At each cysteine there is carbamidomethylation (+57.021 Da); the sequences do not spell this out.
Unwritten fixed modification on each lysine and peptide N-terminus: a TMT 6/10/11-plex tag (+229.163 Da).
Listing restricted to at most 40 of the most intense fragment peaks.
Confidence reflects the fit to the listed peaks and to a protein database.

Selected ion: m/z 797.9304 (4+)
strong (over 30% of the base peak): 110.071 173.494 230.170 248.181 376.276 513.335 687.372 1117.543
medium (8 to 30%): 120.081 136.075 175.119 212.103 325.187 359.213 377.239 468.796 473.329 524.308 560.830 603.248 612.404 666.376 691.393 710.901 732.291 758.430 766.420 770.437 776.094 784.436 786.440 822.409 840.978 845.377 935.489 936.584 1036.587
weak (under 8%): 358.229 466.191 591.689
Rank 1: FFYVSEDPSDVNEKHPNLVHK (99%)
Calculated monoisotopic mass: 3187.6911 Da
Precursor mass error: +0.4 ppm
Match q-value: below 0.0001
Precursor neutral mass: 3187.692 Da
Explained peaks: imm(H) = 110.071, imm(F) = 120.081, imm(Y) = 136.075, internal-PN = 212.103, intact tag = 230.170, internal-PNL = 325.187, y(1) = 376.276, b(1) = 377.239, y(6)(2+) = 468.796, y(2) = 513.335, b(2) = 524.308, y(11)(3+) = 591.689, y(3) = 612.404, b(3) = 687.372, y(14)(3+) = 691.393, b(4) = 786.440, y(6) = 936.584, y(14)(2+) = 1036.587, b(7) = 1117.543

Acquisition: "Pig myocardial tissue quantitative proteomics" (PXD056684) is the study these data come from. Source species: Sus scrofa domesticus. Sample details: strain: Large White; material: myocardial tissue. The protease used was trypsin. The spectra come from Orbitrap Fusion, and fragmentation was by HCD.